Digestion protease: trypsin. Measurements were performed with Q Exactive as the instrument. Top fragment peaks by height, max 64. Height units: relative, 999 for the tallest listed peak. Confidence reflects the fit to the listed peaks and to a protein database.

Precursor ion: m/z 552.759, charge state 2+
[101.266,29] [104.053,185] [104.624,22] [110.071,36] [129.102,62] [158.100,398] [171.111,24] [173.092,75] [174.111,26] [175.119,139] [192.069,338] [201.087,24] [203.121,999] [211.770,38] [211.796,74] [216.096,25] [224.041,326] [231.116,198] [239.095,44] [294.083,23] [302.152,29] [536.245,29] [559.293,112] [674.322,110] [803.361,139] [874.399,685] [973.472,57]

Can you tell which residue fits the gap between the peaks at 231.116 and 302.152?
The gap comes to 71.036. The residue that fits is alanine (A), residue mass 71.037.

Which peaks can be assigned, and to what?
ion	m/z
y1 +R	175.119
y5	559.293
y6 +D	674.322
y7 +E	803.361
y8 +A	874.399
y9 +V	973.472
b2 +MV	231.116
b3 +A	302.152
a2	203.121
VA internal	171.111
AE-CO internal	173.092
AE internal	201.087
M immonium	104.053

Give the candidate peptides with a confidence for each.
MVAEDNNGVR
Certainty: 0.99

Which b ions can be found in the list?
b2 and b3.

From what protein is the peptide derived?
DNA polymerase III subunit tau (dnaX, P09122), residues 485 to 494.

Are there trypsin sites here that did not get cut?
No, none.

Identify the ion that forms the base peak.
m/z 203.121 represents a2, namely the first 2 residues (MV), charge 1+, minus CO.